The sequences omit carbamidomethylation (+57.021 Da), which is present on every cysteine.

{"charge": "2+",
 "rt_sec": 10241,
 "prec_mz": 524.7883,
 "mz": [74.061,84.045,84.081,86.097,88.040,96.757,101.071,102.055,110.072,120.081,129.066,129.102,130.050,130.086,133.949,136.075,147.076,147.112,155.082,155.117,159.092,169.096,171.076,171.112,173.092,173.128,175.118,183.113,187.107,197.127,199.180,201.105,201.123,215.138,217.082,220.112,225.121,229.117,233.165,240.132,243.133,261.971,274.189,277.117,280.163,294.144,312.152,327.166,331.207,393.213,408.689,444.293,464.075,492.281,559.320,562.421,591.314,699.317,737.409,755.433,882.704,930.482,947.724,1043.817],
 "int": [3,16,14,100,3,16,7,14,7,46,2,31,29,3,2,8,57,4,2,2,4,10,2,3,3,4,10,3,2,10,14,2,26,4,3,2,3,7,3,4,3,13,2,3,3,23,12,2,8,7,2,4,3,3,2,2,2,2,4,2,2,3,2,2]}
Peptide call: EKLSPSLFQ
Chance of being right: 80%
Alternatives: -
Measured neutral mass: 1047.562 Da
Ion assignments:
mz,ion
84.05,E-H2O immonium
84.08,K-NH3 immonium
86.10,L/I immonium
101.07,Q immonium
102.06,a1
120.08,F immonium
129.07,y1-H2O
130.05,y1-NH3
147.08,y1
173.13,internal-LS-CO
183.11,internal-LS-H2O
201.12,internal-LS
240.13,b2-H2O
277.12,y2-NH3
294.14,y2
591.31,y5
737.41,b7-H2O
755.43,b7

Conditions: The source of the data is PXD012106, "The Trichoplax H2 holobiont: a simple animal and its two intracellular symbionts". The sample was obtained from Trichoplax sp. H2. The protease used was trypsin. The mass spectrometer used was Q Exactive, with HCD as the fragmentation method.